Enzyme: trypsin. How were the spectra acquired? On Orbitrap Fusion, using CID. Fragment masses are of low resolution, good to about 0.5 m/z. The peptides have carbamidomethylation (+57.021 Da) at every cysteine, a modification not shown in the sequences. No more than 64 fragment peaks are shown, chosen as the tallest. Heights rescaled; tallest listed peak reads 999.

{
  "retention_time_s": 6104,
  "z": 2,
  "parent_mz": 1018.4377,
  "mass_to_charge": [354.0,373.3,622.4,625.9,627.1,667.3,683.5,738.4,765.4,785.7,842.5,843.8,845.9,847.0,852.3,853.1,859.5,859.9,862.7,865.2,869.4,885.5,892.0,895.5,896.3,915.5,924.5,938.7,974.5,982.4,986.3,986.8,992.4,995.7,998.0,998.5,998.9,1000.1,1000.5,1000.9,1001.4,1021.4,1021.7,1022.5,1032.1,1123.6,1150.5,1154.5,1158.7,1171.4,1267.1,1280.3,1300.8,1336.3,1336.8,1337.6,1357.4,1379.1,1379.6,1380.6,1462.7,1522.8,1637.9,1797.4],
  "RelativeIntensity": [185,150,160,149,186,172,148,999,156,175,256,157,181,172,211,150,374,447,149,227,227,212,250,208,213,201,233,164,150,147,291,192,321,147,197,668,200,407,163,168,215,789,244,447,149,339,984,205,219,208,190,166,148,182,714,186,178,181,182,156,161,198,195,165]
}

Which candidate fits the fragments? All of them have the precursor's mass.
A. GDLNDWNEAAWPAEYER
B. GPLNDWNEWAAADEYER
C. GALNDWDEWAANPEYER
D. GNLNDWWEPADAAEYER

Answer: D, GNLNDWWEPADAAEYER. Matches among the b and y ions: 2 for A, 3 for B, 2 for C and 9 for D.

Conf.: 99%
Marked peaks: y5 at 667.3 | y6 at 738.4 | b7-NH3 at 869.4 | y8 at 924.5 | b8-NH3 at 998.5 | y9 at 1021.4 | y10 at 1150.5 | y11 at 1336.8 | y11 M+1 at 1337.6 | y12 at 1522.8 | y13 at 1637.9